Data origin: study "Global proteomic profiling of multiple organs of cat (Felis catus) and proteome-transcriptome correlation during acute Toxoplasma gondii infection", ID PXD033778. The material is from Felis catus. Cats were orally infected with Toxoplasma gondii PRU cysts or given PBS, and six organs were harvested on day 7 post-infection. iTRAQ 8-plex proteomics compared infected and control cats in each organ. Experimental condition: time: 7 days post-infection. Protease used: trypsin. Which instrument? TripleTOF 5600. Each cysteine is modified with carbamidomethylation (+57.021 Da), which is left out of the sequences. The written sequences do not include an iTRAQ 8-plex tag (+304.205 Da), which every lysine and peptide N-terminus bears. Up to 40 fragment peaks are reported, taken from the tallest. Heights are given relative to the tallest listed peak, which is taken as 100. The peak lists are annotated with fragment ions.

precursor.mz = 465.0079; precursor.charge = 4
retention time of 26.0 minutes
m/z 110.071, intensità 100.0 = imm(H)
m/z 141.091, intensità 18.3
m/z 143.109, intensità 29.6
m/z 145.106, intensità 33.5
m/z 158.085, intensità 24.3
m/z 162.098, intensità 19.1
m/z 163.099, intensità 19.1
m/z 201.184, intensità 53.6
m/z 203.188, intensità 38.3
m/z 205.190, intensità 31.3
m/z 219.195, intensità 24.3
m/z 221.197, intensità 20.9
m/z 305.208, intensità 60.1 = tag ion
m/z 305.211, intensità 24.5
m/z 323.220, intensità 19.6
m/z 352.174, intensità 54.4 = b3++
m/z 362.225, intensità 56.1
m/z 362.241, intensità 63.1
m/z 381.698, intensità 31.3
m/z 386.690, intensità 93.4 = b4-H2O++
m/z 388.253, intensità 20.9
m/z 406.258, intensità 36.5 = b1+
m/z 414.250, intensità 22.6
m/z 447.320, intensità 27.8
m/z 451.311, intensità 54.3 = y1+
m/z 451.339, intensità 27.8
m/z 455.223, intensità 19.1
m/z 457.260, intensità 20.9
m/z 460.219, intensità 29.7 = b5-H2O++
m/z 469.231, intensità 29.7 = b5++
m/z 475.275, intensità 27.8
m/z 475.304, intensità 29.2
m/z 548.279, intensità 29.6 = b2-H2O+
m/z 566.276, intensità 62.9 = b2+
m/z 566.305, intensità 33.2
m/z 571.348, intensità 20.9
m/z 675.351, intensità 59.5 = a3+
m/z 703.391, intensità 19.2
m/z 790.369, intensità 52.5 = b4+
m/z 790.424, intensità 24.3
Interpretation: TCHSFIINEK, 0.99
PTMs: only the fixed ones; Matched intensity: 45%; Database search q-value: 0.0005; Organism: Felis catus; Precursor neutral mass: 1856.002 Da